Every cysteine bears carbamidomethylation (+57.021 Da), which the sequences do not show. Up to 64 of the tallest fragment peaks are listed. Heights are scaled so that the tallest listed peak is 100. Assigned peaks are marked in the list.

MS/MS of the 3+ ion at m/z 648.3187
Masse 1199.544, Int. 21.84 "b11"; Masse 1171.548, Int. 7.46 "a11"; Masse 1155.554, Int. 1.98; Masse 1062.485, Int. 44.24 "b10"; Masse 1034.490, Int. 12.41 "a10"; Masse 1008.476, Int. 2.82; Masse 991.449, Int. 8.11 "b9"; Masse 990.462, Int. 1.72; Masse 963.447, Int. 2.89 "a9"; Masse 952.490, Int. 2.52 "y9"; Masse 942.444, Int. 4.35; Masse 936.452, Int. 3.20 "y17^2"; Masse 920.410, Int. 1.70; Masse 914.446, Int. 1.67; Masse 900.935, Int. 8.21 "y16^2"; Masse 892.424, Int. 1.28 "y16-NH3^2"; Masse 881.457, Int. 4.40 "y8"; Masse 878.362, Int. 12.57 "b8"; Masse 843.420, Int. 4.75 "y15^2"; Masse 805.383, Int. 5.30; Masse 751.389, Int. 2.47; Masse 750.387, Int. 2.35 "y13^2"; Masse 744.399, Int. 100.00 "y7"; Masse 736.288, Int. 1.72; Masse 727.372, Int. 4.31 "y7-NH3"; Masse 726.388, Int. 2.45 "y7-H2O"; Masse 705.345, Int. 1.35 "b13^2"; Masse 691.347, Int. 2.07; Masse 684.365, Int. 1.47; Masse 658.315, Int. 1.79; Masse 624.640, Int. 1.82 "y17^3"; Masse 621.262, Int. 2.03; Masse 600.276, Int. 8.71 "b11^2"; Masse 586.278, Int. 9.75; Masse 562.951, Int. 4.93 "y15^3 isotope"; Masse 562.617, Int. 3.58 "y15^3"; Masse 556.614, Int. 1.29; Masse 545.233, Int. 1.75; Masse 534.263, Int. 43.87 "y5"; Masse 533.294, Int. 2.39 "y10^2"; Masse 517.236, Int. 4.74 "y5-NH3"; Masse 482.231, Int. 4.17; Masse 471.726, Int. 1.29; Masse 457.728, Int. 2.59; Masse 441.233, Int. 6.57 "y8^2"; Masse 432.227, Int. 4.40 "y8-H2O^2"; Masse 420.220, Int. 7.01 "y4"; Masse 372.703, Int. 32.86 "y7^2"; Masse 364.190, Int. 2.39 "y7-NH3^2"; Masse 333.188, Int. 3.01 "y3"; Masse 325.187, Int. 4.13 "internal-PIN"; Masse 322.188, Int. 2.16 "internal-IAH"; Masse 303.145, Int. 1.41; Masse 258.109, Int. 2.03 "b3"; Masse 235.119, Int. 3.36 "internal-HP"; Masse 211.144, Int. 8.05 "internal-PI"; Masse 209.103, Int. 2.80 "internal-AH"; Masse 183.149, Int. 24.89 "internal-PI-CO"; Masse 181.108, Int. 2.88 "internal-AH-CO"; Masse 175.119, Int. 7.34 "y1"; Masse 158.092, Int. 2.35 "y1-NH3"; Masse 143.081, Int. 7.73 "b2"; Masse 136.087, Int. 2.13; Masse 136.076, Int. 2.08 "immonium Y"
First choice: AADGEYRDIAHPINSGTR, 99%
Modified residues: none
Explained intensity: 89%
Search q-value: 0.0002
From protein: Putative septation protein SpoVG (spoVG_5, C7G8C5)
Organism: Roseburia intestinalis
Measured neutral mass: 1941.934 Da
Order taken from the database: G4-E5, Y6-D8, P12-I13, G16-T17

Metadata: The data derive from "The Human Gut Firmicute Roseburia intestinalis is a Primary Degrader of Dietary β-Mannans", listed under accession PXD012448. Organism of origin: Roseburia intestinalis L1-82. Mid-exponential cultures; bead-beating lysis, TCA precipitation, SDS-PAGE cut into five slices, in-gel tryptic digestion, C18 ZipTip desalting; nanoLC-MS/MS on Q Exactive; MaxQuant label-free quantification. Sample conditions: strain: L1-82; genome: PRJNA30005; medium: YCFA with 0.5% acetylated galactoglucomannan; time: mid-exponential phase. The proteins were cleaved with trypsin. The peptide ions were fragmented by HCD; the mass spectrometer was Q Exactive.